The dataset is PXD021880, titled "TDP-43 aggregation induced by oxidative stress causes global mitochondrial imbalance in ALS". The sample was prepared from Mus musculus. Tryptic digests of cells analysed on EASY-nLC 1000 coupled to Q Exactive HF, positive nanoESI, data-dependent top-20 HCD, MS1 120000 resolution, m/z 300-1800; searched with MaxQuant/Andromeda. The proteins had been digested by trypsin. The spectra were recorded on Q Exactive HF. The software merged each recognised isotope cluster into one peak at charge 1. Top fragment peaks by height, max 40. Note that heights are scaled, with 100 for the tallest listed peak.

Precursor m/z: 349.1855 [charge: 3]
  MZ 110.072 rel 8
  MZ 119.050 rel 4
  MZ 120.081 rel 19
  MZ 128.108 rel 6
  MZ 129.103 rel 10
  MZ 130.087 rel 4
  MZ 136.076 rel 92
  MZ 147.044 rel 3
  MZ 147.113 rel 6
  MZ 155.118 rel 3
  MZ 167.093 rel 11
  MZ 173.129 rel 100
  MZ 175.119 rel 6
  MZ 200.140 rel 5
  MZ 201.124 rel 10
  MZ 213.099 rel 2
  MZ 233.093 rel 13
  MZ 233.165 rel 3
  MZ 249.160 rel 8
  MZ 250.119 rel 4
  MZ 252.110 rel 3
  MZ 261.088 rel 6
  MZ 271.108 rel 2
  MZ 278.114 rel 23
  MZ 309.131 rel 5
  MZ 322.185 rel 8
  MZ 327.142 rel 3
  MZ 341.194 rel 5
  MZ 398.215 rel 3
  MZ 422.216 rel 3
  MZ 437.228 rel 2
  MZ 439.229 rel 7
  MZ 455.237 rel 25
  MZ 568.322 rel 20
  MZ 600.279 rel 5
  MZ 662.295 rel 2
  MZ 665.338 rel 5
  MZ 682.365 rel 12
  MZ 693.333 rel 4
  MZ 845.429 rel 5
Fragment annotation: 147.113 (y1); 341.194 (y2); 398.215 (y3); 455.237 (y4); 568.322 (y5); 682.365 (y6); 845.429 (y7); 201.124 (b2); 129.103 (y1-H2O); 130.087 (y1-NH3); 437.228 (y4-H2O); 665.338 (y6-NH3); 173.129 (a2); 250.119 (int. YN-CO); 252.110 (int. GH[Carbamidomethyl]); 278.114 (int. YN); 309.131 (int. GGH[Carbamidomethyl]); 422.216 (int. LGGH[Carbamidomethyl]); 110.072 (immonium H); 136.076 (immonium Y)
Peptide: SLYNLGGH[Carbamidomethyl]K [0.90]
Formula: C46H72N14O14
Monoisotopic mass: 1044.5352 Da
Precursor mass error: -0.5 ppm
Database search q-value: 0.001
Source protein: Keratin, type II cytoskeletal 4 (Krt4, P07744)
Order not fixed by the main ion series: S1-L2